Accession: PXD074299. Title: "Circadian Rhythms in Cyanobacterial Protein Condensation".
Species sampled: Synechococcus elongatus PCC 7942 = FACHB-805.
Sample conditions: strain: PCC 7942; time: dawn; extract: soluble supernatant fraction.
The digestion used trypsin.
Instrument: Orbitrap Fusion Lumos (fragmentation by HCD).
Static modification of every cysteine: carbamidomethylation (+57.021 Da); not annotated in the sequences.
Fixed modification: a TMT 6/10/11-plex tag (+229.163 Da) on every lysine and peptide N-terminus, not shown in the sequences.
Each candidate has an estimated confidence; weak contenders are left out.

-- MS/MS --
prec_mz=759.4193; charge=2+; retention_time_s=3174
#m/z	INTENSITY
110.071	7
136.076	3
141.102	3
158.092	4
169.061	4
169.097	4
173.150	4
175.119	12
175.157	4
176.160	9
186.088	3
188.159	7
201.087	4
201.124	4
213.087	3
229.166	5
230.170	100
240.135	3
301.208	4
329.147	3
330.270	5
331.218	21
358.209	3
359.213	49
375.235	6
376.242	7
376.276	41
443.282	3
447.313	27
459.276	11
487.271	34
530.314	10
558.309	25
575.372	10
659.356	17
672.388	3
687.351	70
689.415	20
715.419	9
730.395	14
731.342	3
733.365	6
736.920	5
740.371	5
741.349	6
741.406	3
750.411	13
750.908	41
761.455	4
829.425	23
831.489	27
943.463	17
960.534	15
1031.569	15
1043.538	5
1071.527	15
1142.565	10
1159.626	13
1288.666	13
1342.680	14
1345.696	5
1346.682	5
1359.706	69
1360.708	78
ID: EQAEAANQAK
Match probability: 99%
Mods: only the fixed ones
Chemical formula: C58[13C]8H110N16[15N]2O22
Theoretical neutral mass: 1516.8251 Da
Precursor error: -0.7 ppm
Intensity explained: 66%
Neutral mass: 1516.824 Da
Fragment assignments: 158.092 (int(AN-CO)), 186.088 (int(AN)), 201.087 (int(AE)), 230.170 (whole tag), 329.147 (int(QAE)), 331.218 (a1), 359.213 (b1), 376.276 (y1), 447.313 (y2), 459.276 (a2), 487.271 (b2), 530.314 (a3), 558.309 (b3), 575.372 (y3), 659.356 (a4), 672.388 (y4-NH3), 687.351 (b4), 689.415 (y4), 740.371 (b5-H2O), 750.411 (parent-H2O²⁺), 750.908 (parent-NH3²⁺), 829.425 (b6), 831.489 (y6), 943.463 (b7), 960.534 (y7), 1031.569 (y8), 1043.538 (a8), 1071.527 (b8), 1142.565 (b9), 1159.626 (y9)